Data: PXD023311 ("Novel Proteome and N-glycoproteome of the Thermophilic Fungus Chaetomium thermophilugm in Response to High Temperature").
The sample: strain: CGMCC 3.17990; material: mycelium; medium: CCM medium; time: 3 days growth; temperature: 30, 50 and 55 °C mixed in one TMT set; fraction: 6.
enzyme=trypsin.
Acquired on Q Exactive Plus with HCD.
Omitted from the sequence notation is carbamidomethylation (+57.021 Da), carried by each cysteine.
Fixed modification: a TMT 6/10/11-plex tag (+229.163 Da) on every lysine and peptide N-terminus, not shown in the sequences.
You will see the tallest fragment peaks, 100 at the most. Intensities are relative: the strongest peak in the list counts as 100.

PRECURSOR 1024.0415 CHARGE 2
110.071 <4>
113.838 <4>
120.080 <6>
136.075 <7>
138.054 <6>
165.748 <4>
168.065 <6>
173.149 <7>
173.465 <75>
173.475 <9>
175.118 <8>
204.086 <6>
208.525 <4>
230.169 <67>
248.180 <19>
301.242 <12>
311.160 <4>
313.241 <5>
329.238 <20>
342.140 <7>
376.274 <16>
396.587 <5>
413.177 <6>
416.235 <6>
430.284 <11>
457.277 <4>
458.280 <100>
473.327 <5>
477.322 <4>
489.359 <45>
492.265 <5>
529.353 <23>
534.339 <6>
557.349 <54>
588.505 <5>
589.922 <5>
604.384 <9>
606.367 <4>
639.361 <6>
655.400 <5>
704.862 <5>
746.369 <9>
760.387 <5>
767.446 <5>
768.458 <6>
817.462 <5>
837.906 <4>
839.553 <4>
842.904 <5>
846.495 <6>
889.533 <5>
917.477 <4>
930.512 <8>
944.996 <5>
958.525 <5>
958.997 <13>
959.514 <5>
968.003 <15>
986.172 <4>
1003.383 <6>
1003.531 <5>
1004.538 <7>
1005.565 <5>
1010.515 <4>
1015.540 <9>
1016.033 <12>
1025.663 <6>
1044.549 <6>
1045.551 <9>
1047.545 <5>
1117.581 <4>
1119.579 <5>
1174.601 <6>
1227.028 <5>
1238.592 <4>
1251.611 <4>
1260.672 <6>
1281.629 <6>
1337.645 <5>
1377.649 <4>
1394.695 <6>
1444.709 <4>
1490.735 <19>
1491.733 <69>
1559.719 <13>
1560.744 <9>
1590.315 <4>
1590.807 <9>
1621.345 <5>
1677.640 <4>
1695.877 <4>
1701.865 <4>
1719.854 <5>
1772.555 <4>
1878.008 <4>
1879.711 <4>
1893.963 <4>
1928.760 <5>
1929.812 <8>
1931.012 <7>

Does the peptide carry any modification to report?
Modifications to report: none.

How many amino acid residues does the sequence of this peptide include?
13 residues.

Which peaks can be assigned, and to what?
b2 (458.280) | cleaved tag (230.169) | b3 (557.349) | y2 (489.359) | a3 (529.353) | b1 (329.238) | y10 (1490.735) | a1 (301.242) | a2 (430.284) | y3 (604.384) | y5 (930.512) | immonium Y (136.075) | b7 M+1 (1004.538) | y6 (1044.549) | b7 (1003.531) | y4 (767.446) | b8 (1117.581)

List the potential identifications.
VEVPGYENYYDKL, probability 99%

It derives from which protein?
Elongation factor 2 (CTHT_0033570, G0S5T7, Chaetomium thermophilum), residues 833 to 845.

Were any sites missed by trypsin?
1 found, after K12.